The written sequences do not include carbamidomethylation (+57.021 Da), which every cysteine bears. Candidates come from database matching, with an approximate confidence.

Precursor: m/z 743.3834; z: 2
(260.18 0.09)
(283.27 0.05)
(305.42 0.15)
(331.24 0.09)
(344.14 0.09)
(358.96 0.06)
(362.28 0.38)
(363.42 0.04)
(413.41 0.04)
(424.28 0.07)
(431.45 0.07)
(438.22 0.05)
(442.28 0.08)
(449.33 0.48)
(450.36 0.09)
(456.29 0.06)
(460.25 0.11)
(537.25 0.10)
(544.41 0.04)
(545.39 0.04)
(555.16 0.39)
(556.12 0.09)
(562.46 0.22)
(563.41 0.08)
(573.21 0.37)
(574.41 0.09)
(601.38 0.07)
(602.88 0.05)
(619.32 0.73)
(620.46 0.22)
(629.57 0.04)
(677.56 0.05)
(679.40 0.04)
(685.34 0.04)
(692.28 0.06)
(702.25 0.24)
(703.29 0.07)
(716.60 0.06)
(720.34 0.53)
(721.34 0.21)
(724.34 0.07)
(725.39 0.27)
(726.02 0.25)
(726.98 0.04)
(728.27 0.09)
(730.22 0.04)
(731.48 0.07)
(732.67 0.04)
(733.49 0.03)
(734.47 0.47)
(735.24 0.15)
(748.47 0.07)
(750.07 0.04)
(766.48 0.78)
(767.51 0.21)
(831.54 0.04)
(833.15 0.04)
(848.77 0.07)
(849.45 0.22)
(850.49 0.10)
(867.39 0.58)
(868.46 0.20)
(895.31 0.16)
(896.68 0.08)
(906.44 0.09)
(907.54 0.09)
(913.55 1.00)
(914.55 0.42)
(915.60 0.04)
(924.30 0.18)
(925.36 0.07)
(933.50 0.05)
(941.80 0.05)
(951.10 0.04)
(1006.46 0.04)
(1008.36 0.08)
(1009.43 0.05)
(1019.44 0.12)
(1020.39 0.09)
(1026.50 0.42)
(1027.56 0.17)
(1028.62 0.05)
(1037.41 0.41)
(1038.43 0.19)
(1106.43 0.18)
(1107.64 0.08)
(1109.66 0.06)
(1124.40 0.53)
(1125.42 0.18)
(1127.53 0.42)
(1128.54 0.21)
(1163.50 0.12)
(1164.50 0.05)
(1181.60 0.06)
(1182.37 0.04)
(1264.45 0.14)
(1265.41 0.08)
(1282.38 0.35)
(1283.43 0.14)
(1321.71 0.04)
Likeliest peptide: SGDVTLFFGLSGTGK (confidence 0.99)
Molecular formula: C67H104N16O22; Calculated mass: 1484.7511 Da; Error: +0.8 ppm; Neutral mass: 1484.752 Da; Stretches of unproven order: S1-D3, G14-K15
Annotated peaks: b3 (260.18), a4 (331.24), y4-H2O (344.14), y4 (362.28), y4 isotope (363.42), b5-H2O (442.28), y5 (449.33), y5 isotope (450.36), b5 (460.25), y6-H2O (544.41), b6-H2O (555.16), b6-H2O isotope (556.12), y6 (562.46), y6 isotope (563.41), b6 (573.21), b6 isotope (574.41), y7-H2O (601.38), y7 (619.32), y7 isotope (620.46), b7-H2O (702.25), b7-H2O isotope (703.29), b7 (720.34), b7 isotope (721.34), parent-H2O^2 (734.47), y8-H2O (748.47), y8 (766.48), y8 isotope (767.51), b8-H2O (849.45), b8-H2O isotope (850.49), b8 (867.39), b8 isotope (868.46), b9-H2O (906.44), y9 (913.55), y9 isotope (914.55), b9 (924.30), b9 isotope (925.36), b10-H2O (1019.44), b10-H2O isotope (1020.39), y10 (1026.50), y10 isotope (1027.56), b10 (1037.41), b10 isotope (1038.43), b11-H2O (1106.43), y11-H2O (1109.66), b11 (1124.40), b11 isotope (1125.42), y11 (1127.53), y11 isotope (1128.54), b12-H2O (1163.50), b12-H2O isotope (1164.50), b12 (1181.60), b13-H2O (1264.45), b13-H2O isotope (1265.41), b13 (1282.38), b13 isotope (1283.43), b14-H2O (1321.71)

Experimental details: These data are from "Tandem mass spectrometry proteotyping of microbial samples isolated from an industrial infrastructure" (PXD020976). Microbial isolates from water of two industrial radionuclide storage pools were cultured and identified by tandem mass spectrometry proteotyping (phylopeptidomics). Each isolate proteome was analysed to determine its taxonomy, with no experimental comparison between conditions. The peptides result from digestion with trypsin. Data were collected on LTQ Orbitrap. Fragment tolerance: 0.5 m/z.